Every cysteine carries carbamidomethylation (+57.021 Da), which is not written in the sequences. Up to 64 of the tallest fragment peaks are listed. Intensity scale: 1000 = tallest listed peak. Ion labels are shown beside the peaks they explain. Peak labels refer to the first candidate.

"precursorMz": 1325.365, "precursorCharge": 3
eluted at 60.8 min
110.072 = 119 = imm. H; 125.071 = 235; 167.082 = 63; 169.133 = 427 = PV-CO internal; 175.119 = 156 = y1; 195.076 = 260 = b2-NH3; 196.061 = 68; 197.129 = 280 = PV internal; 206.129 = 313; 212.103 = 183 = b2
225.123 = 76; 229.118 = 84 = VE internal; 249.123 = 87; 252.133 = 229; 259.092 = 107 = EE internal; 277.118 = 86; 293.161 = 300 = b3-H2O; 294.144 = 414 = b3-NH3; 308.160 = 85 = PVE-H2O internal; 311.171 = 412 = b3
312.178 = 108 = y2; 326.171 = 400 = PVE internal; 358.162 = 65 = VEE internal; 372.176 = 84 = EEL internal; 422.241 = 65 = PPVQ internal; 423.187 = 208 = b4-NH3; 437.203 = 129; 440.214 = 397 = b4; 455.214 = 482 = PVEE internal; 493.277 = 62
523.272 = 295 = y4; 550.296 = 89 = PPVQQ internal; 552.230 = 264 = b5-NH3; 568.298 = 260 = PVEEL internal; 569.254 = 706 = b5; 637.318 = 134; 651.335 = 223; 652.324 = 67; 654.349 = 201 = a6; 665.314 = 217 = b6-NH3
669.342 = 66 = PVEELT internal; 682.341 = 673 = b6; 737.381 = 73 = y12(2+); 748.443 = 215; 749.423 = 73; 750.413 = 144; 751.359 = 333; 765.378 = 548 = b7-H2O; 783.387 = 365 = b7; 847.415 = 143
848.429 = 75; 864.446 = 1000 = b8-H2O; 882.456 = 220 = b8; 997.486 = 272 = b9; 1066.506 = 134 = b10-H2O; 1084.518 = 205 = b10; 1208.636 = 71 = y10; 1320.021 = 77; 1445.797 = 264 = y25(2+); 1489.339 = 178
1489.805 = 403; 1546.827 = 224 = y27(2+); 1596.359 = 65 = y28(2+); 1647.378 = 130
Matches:
#1 NPVEELTVDSPPVQQISQLLSLLHQGQFQPKPNHR (prob. 90%)
Molecular formula: C176H281N51O54
Calculated mass: 3973.0810 Da
Matched intensity: 75%
Source protein: Protocadherin-12 (PCDH12, Q9NPG4)
Location: 947-981

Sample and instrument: The sample analysed here came from Homo sapiens. Protein digestion was performed with trypsin. Fragmentation type: HCD.